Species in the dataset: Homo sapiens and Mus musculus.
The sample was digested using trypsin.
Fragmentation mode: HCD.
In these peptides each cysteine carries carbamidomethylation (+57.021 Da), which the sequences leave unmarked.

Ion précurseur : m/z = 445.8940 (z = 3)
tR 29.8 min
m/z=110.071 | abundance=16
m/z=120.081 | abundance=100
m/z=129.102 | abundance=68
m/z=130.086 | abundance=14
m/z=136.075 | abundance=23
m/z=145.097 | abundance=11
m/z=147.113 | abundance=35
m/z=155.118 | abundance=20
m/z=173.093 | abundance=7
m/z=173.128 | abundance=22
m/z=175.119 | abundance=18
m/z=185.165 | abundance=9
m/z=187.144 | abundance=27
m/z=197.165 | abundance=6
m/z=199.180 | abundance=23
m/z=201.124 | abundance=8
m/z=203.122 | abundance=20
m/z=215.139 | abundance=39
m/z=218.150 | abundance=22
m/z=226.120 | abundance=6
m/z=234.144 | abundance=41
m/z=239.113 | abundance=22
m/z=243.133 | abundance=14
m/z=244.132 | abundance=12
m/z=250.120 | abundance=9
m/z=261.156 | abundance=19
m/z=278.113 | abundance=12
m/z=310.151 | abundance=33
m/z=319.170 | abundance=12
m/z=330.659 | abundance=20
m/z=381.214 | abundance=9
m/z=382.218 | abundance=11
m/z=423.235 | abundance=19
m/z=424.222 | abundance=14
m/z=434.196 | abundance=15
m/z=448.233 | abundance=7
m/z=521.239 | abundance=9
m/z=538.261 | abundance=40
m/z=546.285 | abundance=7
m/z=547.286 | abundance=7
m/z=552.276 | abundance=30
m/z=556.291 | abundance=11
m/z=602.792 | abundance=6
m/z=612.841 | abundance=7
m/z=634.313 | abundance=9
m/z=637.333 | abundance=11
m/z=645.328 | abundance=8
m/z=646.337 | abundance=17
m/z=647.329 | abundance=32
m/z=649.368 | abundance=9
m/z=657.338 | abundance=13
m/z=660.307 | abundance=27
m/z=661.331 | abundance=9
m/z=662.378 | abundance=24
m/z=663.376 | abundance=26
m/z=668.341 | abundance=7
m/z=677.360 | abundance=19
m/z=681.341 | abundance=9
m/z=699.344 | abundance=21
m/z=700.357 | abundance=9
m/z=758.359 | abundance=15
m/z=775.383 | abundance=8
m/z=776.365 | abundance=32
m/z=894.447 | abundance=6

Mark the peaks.
147.11,y(1) +K
261.16,y(2) +N
424.22,y(3) +Y
538.26,y(4) +N
637.33,y(5) +V
319.17,y(5)^2
239.11,b(2) +TH
310.15,b(3) +A
423.24,b(4) +I
552.28,b(5) +E
699.34,b(6) +F
129.10,y(1)-18
130.09,y(1)-17
244.13,y(2)-17
521.24,y(4)-17
681.34,b(6)-18
894.45,b(8)-18
668.34,precursor^2
110.07,imm H
120.08,imm F
136.08,imm Y

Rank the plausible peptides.
THAIEFVNYNK
Match confidence: 0.99

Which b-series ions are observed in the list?
b2, b3, b4, b5 and b6.